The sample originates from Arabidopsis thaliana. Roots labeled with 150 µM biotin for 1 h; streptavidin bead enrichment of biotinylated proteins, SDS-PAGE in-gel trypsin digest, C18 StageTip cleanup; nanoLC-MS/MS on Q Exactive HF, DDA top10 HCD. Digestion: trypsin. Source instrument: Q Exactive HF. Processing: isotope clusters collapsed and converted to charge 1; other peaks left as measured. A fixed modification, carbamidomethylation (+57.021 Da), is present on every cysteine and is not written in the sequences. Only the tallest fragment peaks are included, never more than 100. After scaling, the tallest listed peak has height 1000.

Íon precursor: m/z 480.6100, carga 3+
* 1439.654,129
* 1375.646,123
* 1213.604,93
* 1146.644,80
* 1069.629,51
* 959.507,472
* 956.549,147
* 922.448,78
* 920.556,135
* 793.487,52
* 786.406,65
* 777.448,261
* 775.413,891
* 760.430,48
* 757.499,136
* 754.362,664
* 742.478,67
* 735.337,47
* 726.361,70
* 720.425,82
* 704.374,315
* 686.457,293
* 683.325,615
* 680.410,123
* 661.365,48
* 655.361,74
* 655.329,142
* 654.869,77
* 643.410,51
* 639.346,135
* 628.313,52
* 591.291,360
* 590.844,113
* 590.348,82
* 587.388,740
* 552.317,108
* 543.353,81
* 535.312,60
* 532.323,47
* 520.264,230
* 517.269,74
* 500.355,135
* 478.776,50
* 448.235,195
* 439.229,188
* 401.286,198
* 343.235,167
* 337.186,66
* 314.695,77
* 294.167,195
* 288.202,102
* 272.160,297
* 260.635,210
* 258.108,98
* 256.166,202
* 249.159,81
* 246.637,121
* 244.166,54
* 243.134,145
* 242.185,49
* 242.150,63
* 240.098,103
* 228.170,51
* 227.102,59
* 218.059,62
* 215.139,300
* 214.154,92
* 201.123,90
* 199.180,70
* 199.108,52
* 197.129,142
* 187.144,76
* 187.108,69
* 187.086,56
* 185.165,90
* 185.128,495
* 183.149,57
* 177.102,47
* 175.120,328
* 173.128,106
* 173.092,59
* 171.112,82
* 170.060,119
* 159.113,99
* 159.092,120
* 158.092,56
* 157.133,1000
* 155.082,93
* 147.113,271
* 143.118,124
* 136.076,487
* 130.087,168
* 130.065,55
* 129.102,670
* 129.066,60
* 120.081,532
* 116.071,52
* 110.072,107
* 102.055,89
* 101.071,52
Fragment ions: 147.113 is y1 +K; 343.235 is y3 +PV; 543.353 is y5 +SL; 680.410 is y6 +H; 793.487 is y7 +L; 956.549 is y8 +Y; 478.776 is y8++; 1069.629 is y9 +I; 243.134 is b2 +IE; 760.430 is b6; 129.102 is y1-H2O; 130.087 is y1-NH3; 228.170 is y2-H2O; 590.348 is y10-H2O++; 590.844 is y10-NH3++; 654.869 is y11-H2O++; 655.361 is y11-NH3++; 215.139 is a2; 101.071 is Imm-Q; 102.055 is Imm-E; 110.072 is Imm-H; 136.076 is Imm-Y
Top candidate: IEQIYLHSLPVK
Match confidence: 70%
Alternative assignments: LEQIYLHSLPVK, probability 20%
I/L variants: identical fragment masses.
Probable second peptide in the scan: RHPEYAVSVLLR (3+), giving 175.120 is y1; 288.202 is y2; 294.167 is b2; 401.286 is y3; 500.355 is y4; 520.264 is b4; 587.388 is y5; 683.325 is b5; 686.457 is y6; 754.362 is b6; 920.556 is y8